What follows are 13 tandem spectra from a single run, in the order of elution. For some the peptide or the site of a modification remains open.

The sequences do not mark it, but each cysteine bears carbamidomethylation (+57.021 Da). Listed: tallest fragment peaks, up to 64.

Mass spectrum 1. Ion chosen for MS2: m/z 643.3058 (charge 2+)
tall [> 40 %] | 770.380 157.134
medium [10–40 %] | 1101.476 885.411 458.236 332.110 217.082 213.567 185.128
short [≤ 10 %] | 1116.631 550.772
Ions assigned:
* 458.236 = y4
* 770.380 = y7 +PNT
* 885.411 = y8 +D
* 1101.476 = y10 +SE
* 185.128 = b2 +AL
* 157.134 = a2
* 217.082 = SE internal
* 332.110 = SED internal
Call: ALSEDPNTPADR, probability 90%

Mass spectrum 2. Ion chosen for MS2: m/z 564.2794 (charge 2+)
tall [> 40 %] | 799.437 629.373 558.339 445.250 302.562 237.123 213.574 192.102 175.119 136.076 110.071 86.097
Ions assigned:
* 175.119 = y1 +R
* 445.250 = y4 +AQA
* 558.339 = y5 +L
* 629.373 = y6 +A
* 799.437 = y8-CH4SO
* 237.123 = a2
* 86.097 = imm L/I
* 136.076 = imm Y
Call: YTSM[Oxidation]ALAQAR, probability 90%

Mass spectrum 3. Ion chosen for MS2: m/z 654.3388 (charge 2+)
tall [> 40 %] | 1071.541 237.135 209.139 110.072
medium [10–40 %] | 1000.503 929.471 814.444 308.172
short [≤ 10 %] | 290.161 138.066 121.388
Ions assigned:
* 814.444 = y8
* 929.471 = y9 +D
* 1000.503 = y10 +A
* 1071.541 = y11 +A
* 237.135 = b2 +HV
* 308.172 = b3 +A
* 290.161 = b3-H2O
* 209.139 = a2
* 110.072 = imm H
Call: HVAADGVTPEGVR, probability 90%
From protein: Transcription termination/antitermination protein NusA (nusA, A0A4Y4B6R1)

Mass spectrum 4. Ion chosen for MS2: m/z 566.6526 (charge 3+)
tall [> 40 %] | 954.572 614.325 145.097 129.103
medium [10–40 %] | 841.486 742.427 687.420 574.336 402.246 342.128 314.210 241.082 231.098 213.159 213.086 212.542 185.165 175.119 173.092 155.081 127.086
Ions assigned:
* 175.119 = y1 +R
* 402.246 = y4 +GVA
* 614.325 = y6 +PD
* 742.427 = y7 +K
* 841.486 = y8 +V
* 954.572 = y9 +L
* 173.092 = b2 +AT
* 155.081 = b2-H2O
* 145.097 = a2
* 185.165 = LV-CO internal
* 213.086 = PD internal
* 213.159 = LV internal
* 231.098 = TE internal
* 314.210 = TLV internal
Call: ATEETLVLVKPDGVAR, probability 90%

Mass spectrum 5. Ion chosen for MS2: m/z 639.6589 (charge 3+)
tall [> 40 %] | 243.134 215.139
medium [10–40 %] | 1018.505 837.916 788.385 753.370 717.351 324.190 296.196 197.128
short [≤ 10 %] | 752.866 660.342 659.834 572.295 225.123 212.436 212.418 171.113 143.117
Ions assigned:
* 572.295 = y5
* 1018.505 = y9
* 659.834 = y12 2+ +SGR
* 717.351 = y13 2+ +D
* 752.866 = y14 2+ +A
* 788.385 = y15 2+ +A
* 837.916 = y16 2+ +V
* 243.134 = b2 +EL
* 225.123 = b2-H2O
* 324.190 = b3-H2O
* 215.139 = a2
* 143.117 = VA-CO internal
* 171.113 = VA internal
Call: ELVAADSGRPTTFGWGPR, probability 90%

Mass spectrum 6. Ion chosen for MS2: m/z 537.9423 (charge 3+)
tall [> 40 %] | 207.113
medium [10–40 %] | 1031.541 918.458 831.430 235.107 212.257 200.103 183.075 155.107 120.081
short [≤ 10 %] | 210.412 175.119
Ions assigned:
* 175.119 = y1 +R
* 831.430 = y7
* 918.458 = y8 +S
* 1031.541 = y9 +L
* 235.107 = b2 +SF
* 207.113 = a2
* 200.103 = AQ internal
* 120.081 = imm F
Call: SFAQFLSDNKDALR, probability 90%

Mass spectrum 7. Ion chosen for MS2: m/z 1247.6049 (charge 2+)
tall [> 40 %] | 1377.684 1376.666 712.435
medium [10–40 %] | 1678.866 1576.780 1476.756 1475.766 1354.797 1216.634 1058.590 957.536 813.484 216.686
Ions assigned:
* 712.435 = y6
* 813.484 = y7 +T
* 957.536 = y9 +GS
* 1058.590 = y10 +T
* 1216.634 = y12 +SA
* 1376.666 = y13 +C
* 1475.766 = y14 +V
* 1576.780 = y15 +T
Call: SVDDLSAETTVCSATGSTPIQNIK, probability 90%

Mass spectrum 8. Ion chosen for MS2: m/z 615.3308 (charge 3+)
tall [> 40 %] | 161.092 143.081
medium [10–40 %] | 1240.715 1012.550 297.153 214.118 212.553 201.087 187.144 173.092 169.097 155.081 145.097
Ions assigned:
* 161.092 = y2 +AA
* 143.081 = b2 +AA
* 214.118 = b3 +A
* 1012.550 = b10
* 297.153 = b4-H2O
* 145.097 = AT-CO internal
* 155.081 = AT-H2O internal
* 173.092 = AT internal
* 201.087 = AE internal
Call: AAATIDALREKLETAEAA, probability 60%

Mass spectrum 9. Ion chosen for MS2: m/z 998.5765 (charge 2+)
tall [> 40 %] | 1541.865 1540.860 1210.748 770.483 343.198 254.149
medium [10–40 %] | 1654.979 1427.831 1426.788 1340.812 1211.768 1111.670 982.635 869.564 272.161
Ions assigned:
* 770.483 = y7
* 869.564 = y8 +V
* 982.635 = y9 +I
* 1111.670 = y10 +E
* 1210.748 = y11 +V
* 1540.860 = y14 +NSE
* 272.161 = b3 +GTL
* 343.198 = b4 +A
* 254.149 = b3-H2O
Call: GTLAINSEVEIVGLRPTVK, probability 90%
From protein: Elongation factor Tu (tuf, A0ACD4B3X4)

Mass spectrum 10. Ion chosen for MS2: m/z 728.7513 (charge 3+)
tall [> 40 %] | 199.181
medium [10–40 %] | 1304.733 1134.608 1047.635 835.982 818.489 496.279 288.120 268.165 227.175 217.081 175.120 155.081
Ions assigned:
* 175.120 = y1 +R
* 818.489 = y7
* 1047.635 = y9 +TK
* 1304.733 = y11 +EQ
* 835.982 = y15 2+
* 227.175 = b2 +LL
* 496.279 = b5-H2O
* 199.181 = a2
* 155.081 = PG internal
* 217.081 = SE internal
* 268.165 = PGL internal
* 288.120 = SEA internal
Call: LLSEAPGLVEQTKFNVLVAR, probability 90%
From protein: Leucine--tRNA ligase (leuS, A0A4Y4B777)

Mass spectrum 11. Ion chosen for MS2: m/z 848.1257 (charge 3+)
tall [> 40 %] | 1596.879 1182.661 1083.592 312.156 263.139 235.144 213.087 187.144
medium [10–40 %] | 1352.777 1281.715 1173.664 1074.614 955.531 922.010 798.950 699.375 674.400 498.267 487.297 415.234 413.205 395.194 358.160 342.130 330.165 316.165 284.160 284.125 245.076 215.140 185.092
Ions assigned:
* 487.297 = y5
* 699.375 = y7 +PD
* 955.531 = y10 +GAK
* 1083.592 = y12 +GA
* 1182.661 = y13 +V
* 1281.715 = y14 +V
* 1352.777 = y15 +A
* 1596.879 = y17 +PF
* 798.950 = y17 2+
* 263.139 = b2 +VY
* 316.165 = b3-H2O
* 235.144 = a2
* 185.092 = PD-CO internal
* 213.087 = PD internal
* 284.125 = APD internal
* 312.156 = PDV internal
* 413.205 = PDVT internal
* 415.234 = PFAV internal
Call: VYAPDVTSLPFAVVGAGAKPDAAAVR, probability 90%

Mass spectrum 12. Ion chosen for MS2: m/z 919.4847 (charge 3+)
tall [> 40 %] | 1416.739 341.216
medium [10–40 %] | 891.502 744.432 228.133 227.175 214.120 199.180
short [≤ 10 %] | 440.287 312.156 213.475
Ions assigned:
* 744.432 = y7
* 891.502 = y8 +F
* 1416.739 = y13
* 227.175 = b2 +IL
* 341.216 = b3 +N
* 440.287 = b4 +V
* 199.180 = a2
* 214.120 = NV internal
* 228.133 = LN internal
* 312.156 = VPD internal
Call: ILNVADVSGDLGSVPDVDVFGPVKTDK, probability 60%

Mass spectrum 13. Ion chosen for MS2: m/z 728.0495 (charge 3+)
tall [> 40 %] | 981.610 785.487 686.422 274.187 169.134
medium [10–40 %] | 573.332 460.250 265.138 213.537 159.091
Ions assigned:
* 274.187 = y2 +VR
* 460.250 = y4 +AD
* 573.332 = y5 +L
* 686.422 = y6 +L
* 785.487 = y7 +V
* 981.610 = y9 +PV
* 159.091 = imm W
Call: AGLDQEIWQCPVVLLADVR, probability 90%
From protein: GMP synthase [glutamine-hydrolyzing] (guaA, A0AAD3ZXZ8)

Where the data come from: Sample organism: Microbacterium sp. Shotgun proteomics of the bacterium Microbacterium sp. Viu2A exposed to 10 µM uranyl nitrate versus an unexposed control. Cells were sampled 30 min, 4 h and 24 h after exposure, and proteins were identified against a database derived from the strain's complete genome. Conditions of this sample: strain: Viu2A. Enzyme: trypsin. Which instrument? Q Exactive HF.